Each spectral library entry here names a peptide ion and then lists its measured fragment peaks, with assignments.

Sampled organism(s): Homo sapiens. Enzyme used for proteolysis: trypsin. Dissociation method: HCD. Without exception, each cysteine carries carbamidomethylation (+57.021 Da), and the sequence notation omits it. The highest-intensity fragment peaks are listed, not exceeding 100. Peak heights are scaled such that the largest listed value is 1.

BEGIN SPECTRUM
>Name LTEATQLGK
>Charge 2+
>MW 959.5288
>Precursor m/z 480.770
质荷比,相对强度,归属
110.947,0.06,
110.955,0.07,
117.102,0.05,
125.107,0.08,
129.102,0.12,y1-H2O
130.086,0.05,y1-NH3
142.122,0.64,
147.113,0.04,y1
152.107,0.33,
169.133,0.06,
175.118,0.08,
183.077,0.05,
186.123,0.06,y2-H2O
187.143,0.89,a2
197.128,0.45,b2-H2O
203.101,0.23,TE-CO internal
204.134,0.16,y2
211.106,0.05,
213.087,0.06,TE-H2O internal
215.138,0.61,b2
228.135,0.10,
230.113,0.26,TQ internal
231.096,0.12,TE internal
240.097,0.08,
283.138,0.11,
317.217,0.51,y3
326.169,0.09,b3-H2O
347.182,0.08,
394.172,0.10,
412.180,0.10,
428.250,0.13,y4-NH3
432.122,0.07,
507.013,0.07,
546.324,0.32,y5
568.925,0.07,
610.236,0.07,
617.356,0.59,y6
721.229,0.07,
728.387,0.29,y7-H2O
731.402,0.29,
741.865,0.08,
746.400,1.00,y7
748.390,0.08,
847.441,0.31,y8
END SPECTRUM
Assignment confidence: very strong

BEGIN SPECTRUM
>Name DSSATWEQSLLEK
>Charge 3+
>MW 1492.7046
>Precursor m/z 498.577
质荷比,相对强度,归属
115.051,0.06,
120.081,0.11,
129.066,0.10,
129.103,0.27,y1-H2O
130.051,0.29,
130.065,0.83,
130.086,0.21,y1-NH3
132.081,0.06,
136.076,0.11,
147.113,0.42,y1
157.061,0.12,
159.077,0.05,SA internal
159.092,0.15,Imm-W
170.061,0.05,
173.129,0.12,SL-CO internal
175.072,0.79,a2
175.119,0.09,
185.056,0.10,b2-H2O
201.124,0.14,SL internal
203.067,0.35,b2
208.063,0.05,
215.139,0.06,LE-CO internal
225.103,0.21,
240.098,0.09,
240.134,0.12,
242.132,0.05,
243.134,0.11,LE internal
244.094,0.05,
254.077,0.07,
258.145,0.41,y2-H2O
259.145,0.05,
270.126,0.16,TW-H2O internal
272.088,0.21,b3-H2O
276.156,0.46,y2
288.134,0.05,TW internal
292.627,0.05,
298.118,0.07,
301.634,0.06,
306.625,0.06,
313.167,0.09,
314.206,0.08,SLL internal
315.629,0.08,
327.130,0.05,
329.183,0.07,QSL internal
333.161,0.07,
333.663,0.15,
341.163,0.08,
343.125,0.09,b4-H2O
350.207,0.16,y6-H2O(2+)
366.154,0.07,
373.255,0.05,
380.153,0.10,
384.718,0.05,
389.244,0.70,y3
389.546,0.09,
395.194,0.05,
397.244,0.06,
400.200,0.15,
406.205,0.05,
425.244,0.07,
428.193,0.13,
440.216,0.07,
444.175,0.06,b5-H2O
470.758,0.10,
487.233,0.06,
502.325,0.34,y4
508.262,0.06,y8-NH3(2+)
515.224,0.05,
534.787,0.08,
553.299,0.06,
557.234,0.08,
558.305,0.05,
558.794,0.05,
571.344,0.07,y5-H2O
574.803,0.06,
583.315,0.55,
584.244,0.05,
584.329,0.05,
589.357,1.00,y5
593.813,0.09,y10-H2O(2+)
594.222,0.06,
602.256,0.24,
612.236,0.14,
630.248,0.38,b6-H2O
637.327,0.08,y11-H2O(2+)
665.315,0.09,
666.317,0.12,
682.381,0.07,
699.406,0.17,y6-H2O
700.391,0.54,y6-NH3
717.415,0.62,y6
741.281,0.07,
759.295,0.20,b7-H2O
768.434,0.06,
810.434,0.05,
811.423,0.25,
828.448,0.25,y7-H2O
846.458,0.41,y7
867.380,0.06,
1032.544,0.08,y8
END SPECTRUM
Assignment confidence: very strong

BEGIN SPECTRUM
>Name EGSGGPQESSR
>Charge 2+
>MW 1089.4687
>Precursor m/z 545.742
质荷比,相对强度,归属
100.088,0.08,
101.072,0.10,Imm-Q
102.055,0.13,a1
115.087,0.09,
116.082,0.18,
127.087,0.03,GP-CO internal
128.082,0.08,
129.103,0.08,
140.960,0.06,
141.067,0.04,
145.061,0.09,GS internal
147.113,0.06,
155.083,0.03,GP internal
158.093,0.03,y1-NH3
159.077,0.07,a2
159.101,0.08,
169.061,0.16,b2-H2O
175.119,0.44,y1
185.140,0.03,
187.072,0.20,b2
202.083,0.04,GSG internal
226.119,0.22,PQ internal
228.099,0.08,
229.131,0.12,
238.083,0.08,
242.150,0.04,
256.094,0.19,b3-H2O
262.151,0.22,y2
267.109,0.16,
268.093,0.06,
274.105,0.08,b3
283.141,0.04,GPQ internal
285.121,0.07,
286.152,0.06,
287.158,0.20,
295.105,0.16,
303.178,0.07,
307.104,0.07,
313.114,0.33,b4-H2O
319.149,0.03,
341.218,0.19,
342.140,0.15,
343.171,0.06,
343.659,0.22,y6-NH3(2+)
349.183,0.71,y3
352.128,0.16,
352.171,1.00,y6(2+)
355.163,0.07,PQE internal
370.135,0.35,b5-H2O
372.172,0.11,y7-NH3(2+)
380.683,0.40,y7(2+)
388.148,0.03,b5
400.684,0.04,y8-NH3(2+)
409.194,0.16,y8(2+)
428.264,0.08,
444.244,0.13,
445.206,0.07,
445.701,0.04,
446.125,0.06,
446.272,0.09,
452.709,0.17,y9(2+)
456.296,0.04,
457.254,0.06,
458.039,0.03,
458.260,0.14,
460.217,0.07,y4-H2O
464.959,0.12,
471.268,0.17,
472.218,0.03,y10-H2O(2+)
472.279,0.15,
473.961,0.07,
478.225,0.60,y4
481.221,0.06,y10(2+)
484.217,0.08,
484.285,0.04,
485.281,0.16,
486.299,0.12,
499.301,0.04,
501.278,0.04,
511.302,0.04,
513.313,0.13,
514.326,0.06,
515.337,0.07,
527.293,0.08,
527.735,0.07,
528.236,0.10,
529.310,0.36,
536.741,0.09,precursor-H2O(2+)
589.265,0.07,
595.252,0.07,b7-H2O
606.283,0.19,y5
607.296,0.04,
686.315,0.07,y6-NH3
701.325,0.08,
703.337,0.87,y6
724.297,0.04,b8-H2O
760.356,0.40,y7
817.379,0.46,y8
845.385,0.03,
904.415,0.14,y9
END SPECTRUM
Assignment confidence: very strong

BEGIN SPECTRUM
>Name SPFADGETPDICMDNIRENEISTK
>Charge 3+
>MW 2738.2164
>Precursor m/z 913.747
质荷比,相对强度,归属
101.071,0.03,
102.055,0.05,Imm-E
103.055,0.04,
110.071,0.04,
115.087,0.03,
120.081,1.00,Imm-F
129.102,0.27,y1-H2O
130.086,0.11,y1-NH3
133.043,0.03,Imm-C(cam)
136.075,0.05,
138.055,0.02,
147.113,0.20,y1
157.097,0.55,a2
159.076,0.04,AD-CO internal
167.081,0.03,b2-H2O
171.113,0.02,TP-CO internal
173.056,0.03,DG internal
175.119,0.04,
185.092,0.51,b2
187.071,0.11,AD internal
187.144,0.03,
191.118,0.08,FA-CO internal
199.107,0.03,TP internal
201.123,0.04,IS internal
213.087,0.26,PD internal
217.134,0.24,PF-CO internal
219.113,0.07,FA internal
230.149,0.04,y2-H2O
231.097,0.03,ET internal
244.092,0.06,EN internal
245.128,0.15,PF internal
248.160,0.18,y2
270.108,0.04,GET-H2O internal
282.144,0.03,
284.087,0.03,DGE-H2O internal
288.119,0.06,GET internal
298.176,0.06,
302.098,0.09,DGE internal
314.152,0.19,b3-H2O
316.165,0.11,PFA internal
317.176,0.03,
326.171,0.07,PDI internal
332.160,0.33,b3
334.139,0.05,FAD internal
335.192,0.27,y3
355.125,0.03,ENE-H2O internal
373.134,0.02,ENE internal
375.202,0.04,a4
385.134,0.05,
385.187,0.03,b4-H2O
399.224,0.02,
403.145,0.05,DGET internal
403.197,0.13,b4
427.215,0.02,TPDI internal
431.192,0.14,PFAD internal
448.276,0.09,y4
456.172,0.03,
458.206,0.03,
474.183,0.02,
486.200,0.05,PDIC internal
500.210,0.03,b5-H2O
518.223,0.09,b5
529.236,0.03,RENE internal
557.239,0.03,b6-H2O
617.247,0.03,
686.274,0.03,b7-H2O
704.285,0.03,b7
732.262,0.04,
744.312,0.05,
756.362,0.03,
787.329,0.03,b8-H2O
805.362,0.06,y13(2+)
861.907,0.11,y14(2+)
919.416,0.03,y15(2+)
959.447,0.05,y16-NH3(2+)
967.951,0.24,y16(2+)
976.511,0.05,y8
977.495,0.03,
1018.475,0.07,y17(2+)
1089.572,0.03,
1111.512,0.05,y19(2+)
1162.455,0.03,
1169.009,0.03,y20(2+)
1169.531,0.05,
1186.596,0.02,y10-NH3
1203.632,0.09,y10
1205.029,0.03,
1205.546,0.03,
1275.523,0.03,
1276.542,0.03,
1318.660,0.05,y11
1319.634,0.03,
1449.704,0.05,y12
1487.627,0.05,
1592.677,0.03,
1600.685,0.02,
1609.731,0.08,y13
1611.710,0.03,
1722.787,0.02,
1934.855,0.03,
END SPECTRUM
Assignment confidence: very strong